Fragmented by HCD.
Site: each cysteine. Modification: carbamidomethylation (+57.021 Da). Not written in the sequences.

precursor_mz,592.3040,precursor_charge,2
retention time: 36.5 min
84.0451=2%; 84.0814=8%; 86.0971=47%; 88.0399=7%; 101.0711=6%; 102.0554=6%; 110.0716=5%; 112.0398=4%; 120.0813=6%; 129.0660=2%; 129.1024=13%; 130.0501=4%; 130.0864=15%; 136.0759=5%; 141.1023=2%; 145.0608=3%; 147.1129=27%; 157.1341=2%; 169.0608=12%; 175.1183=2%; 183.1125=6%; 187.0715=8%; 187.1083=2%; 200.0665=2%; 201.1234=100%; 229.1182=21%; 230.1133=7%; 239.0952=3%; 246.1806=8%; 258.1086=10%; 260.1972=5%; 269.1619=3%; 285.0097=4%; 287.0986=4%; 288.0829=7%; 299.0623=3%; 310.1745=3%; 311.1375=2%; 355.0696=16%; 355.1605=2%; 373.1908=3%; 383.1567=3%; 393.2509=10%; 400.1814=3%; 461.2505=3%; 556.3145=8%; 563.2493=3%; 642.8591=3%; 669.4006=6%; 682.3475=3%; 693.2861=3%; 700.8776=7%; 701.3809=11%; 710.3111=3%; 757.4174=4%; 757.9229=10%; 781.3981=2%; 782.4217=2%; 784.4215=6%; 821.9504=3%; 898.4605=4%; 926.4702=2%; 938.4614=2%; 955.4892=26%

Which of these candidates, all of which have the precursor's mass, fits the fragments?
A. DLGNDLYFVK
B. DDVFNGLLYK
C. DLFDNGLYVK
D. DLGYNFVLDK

Option: A; peptide: DLGNDLYFVK.

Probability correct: 0.99
Fragment matches: y1+ (147.1129) | y2+ (246.1806) | y3+ (393.2509) | y4+ (556.3145) | y5+ (669.4006) | y6+ (784.4215) | y7+ (898.4605) | y8+ (955.4892) | b2+ (229.1182) | b4+ (400.1814) | y1-H2O+ (129.1024) | y1-NH3+ (130.0864) | y8-NH3+ (938.4614) | b4-NH3+ (383.1567) | a1+ (88.0399) | a2+ (201.1234) | int. GND (287.0986) | int. YF (311.1375) | immonium K-NH3 (84.0814) | immonium L/I (86.0971) | immonium F (120.0813) | immonium Y (136.0759)